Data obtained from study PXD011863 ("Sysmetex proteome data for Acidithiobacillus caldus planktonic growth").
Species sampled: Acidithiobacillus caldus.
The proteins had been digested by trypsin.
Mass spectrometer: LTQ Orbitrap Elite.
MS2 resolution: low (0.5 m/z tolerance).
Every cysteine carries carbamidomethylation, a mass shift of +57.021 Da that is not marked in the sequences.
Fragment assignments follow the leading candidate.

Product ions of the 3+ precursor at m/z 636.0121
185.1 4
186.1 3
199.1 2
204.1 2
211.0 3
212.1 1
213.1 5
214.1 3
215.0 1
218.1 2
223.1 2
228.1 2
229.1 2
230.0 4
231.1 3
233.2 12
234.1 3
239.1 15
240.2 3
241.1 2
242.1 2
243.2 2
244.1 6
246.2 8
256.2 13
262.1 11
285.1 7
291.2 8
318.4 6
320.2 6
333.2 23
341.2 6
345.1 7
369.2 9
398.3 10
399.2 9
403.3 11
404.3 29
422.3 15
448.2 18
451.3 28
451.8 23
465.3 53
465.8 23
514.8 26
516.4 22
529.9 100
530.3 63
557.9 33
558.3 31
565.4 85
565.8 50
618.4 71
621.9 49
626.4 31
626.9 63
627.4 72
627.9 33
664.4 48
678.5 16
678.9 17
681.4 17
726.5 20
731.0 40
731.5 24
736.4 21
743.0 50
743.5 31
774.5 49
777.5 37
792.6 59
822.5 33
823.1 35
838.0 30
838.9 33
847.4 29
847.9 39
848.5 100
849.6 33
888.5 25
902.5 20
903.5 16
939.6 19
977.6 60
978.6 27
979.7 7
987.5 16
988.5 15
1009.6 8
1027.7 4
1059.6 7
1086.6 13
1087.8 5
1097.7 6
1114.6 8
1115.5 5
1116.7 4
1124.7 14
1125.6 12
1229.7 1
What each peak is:
b9++	529.9
y8	848.5
b10++	565.4
y9	977.6
b7	792.6
b8++	465.3
b13++	743.0
b11++	621.9
b7-H2O	774.5
y6	664.4
y7	777.5
y10++	557.9
y8 isotope	849.6
y9 isotope	978.6
b12++	678.5
y4	422.3
b2-NH3	239.1
b2	256.2
y10	1114.6
y3	291.2
y10-NH3	1097.7
y10 isotope	1115.5
Sequences that fit:
1. VRPQTPLHEAILEMSGK (0.99)
Error: +0.1 ppm | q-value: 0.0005 | Order not shown by the fragments: V1-R2, P3-L7, S15-K17